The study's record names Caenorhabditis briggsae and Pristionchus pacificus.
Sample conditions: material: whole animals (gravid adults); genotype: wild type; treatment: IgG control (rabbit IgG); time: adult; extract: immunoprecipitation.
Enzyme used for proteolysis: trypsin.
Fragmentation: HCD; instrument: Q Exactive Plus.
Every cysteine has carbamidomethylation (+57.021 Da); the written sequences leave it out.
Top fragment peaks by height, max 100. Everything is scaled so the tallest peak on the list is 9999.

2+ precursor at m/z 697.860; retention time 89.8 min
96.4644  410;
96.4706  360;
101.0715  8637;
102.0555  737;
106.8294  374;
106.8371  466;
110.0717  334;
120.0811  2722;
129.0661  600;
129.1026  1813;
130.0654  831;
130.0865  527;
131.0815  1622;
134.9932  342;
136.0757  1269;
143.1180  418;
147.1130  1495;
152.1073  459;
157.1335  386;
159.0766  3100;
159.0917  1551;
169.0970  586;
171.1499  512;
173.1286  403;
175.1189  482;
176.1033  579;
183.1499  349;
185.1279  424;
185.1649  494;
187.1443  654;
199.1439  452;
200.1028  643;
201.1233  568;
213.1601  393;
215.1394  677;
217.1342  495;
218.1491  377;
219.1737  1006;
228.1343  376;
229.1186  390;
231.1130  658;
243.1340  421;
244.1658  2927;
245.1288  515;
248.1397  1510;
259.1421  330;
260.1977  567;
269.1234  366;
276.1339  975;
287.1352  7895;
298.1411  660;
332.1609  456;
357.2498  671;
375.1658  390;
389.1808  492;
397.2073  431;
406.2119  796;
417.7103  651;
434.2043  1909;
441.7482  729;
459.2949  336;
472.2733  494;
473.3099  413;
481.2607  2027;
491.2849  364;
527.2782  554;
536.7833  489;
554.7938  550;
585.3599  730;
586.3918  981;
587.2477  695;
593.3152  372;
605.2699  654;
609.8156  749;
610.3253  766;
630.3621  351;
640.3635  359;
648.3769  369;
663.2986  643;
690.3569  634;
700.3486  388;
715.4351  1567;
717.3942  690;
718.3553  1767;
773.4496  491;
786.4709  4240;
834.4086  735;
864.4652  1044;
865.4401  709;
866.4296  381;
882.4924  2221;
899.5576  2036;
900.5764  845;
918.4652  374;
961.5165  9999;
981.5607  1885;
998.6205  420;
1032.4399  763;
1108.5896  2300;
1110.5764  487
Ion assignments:
961.52,y8+
101.07,imm Q
287.14,b3+
159.08,b2+
244.17,y2+
120.08,imm F
1108.59,y9+
481.26,y8++
434.20,b4+
129.10,y1-H2O+
718.36,PFSSWL internal
131.08,a2+
159.09,imm W
147.11,y1+
864.47,y7+
406.21,a4+
609.82,y10-H2O++
717.39,y6+
357.25,y3+
605.27,PFSSW internal
554.79,y9++
130.09,y1-NH3+
332.16,PFS internal
269.12,b3-H2O+
630.36,y5+
259.14,a3+
Interpretation: SAQFPFSSWLPK
Confidence in the match: 99%
Molecular formula: C68H95N15O17
Share of listed intensity explained: 53%
Bond coverage: 9 of 11
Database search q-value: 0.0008
Precursor neutral mass: 1393.705 Da